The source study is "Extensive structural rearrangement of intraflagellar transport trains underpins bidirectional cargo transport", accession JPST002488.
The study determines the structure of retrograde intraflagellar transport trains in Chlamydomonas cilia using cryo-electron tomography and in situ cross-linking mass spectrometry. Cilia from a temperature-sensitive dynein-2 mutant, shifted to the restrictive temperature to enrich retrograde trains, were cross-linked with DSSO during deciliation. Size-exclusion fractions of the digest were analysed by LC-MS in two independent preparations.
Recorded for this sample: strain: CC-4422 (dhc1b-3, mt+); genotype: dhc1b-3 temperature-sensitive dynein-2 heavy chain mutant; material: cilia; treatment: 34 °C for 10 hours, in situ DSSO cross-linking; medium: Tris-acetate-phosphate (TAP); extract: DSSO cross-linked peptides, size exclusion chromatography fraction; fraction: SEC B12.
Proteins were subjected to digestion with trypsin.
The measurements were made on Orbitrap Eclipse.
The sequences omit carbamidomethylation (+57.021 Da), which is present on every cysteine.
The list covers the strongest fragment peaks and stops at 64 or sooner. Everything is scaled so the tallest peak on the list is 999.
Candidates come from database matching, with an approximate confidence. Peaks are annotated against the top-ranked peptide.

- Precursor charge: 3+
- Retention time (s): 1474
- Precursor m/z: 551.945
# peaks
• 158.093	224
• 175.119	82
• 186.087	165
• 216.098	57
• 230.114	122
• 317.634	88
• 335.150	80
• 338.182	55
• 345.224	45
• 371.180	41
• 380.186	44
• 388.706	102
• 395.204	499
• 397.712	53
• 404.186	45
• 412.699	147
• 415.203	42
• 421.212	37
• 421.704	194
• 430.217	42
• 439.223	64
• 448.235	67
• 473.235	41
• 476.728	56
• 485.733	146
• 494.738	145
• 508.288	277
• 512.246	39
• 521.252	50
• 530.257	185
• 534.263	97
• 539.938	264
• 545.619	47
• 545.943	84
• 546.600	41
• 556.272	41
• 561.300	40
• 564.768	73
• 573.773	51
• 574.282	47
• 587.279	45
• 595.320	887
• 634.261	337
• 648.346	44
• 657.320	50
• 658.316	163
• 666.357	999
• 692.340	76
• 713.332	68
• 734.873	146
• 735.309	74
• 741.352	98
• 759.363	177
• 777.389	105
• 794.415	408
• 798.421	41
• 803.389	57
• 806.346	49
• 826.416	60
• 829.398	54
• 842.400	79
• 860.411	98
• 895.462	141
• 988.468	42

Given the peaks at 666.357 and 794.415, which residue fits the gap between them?
The two peaks differ by 128.058; this matches glutamine (Q), residue mass 128.059.

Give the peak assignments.
ion	m/z
y1 +R	175.119
y2 +Y	338.182
y3 +G	395.204
y4 +L	508.288
y5 +S	595.320
y6 +A	666.357
y7 +Q	794.415
y7 2+	397.712
y8 +T	895.462
y8 2+	448.235
y14 2+	734.873
b2 +NA	186.087
b6	587.279
b7 +A	658.316
b8 +T	759.363
b8 2+	380.186
b9 +T	860.411
b10 +Q	988.468
b10 2+	494.738
b11 2+ +A	530.257
b12 2+ +S	573.773
y6-H2O	648.346
y7-NH3	777.389
y7-H2O 2+	388.706
b8-H2O	741.352
b8-H2O 2+	371.180
b9-H2O	842.400
b9-H2O 2+	421.704
b10-H2O 2+	485.733
b11-H2O 2+	521.252
b12-H2O 2+	564.768
a2	158.093
parent-H2O 3+	545.943
int. TQ	230.114

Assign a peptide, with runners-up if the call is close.
* NAGKDTATTQASLGYR: near certain

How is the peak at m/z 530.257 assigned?
The peak at m/z 530.257 belongs to b11 2+, i.e. the first 11 residues (NAGKDTATTQA), charge 2+.

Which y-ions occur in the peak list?
y1, y2, y3, y4, y5, y6, y7, y8 and y14.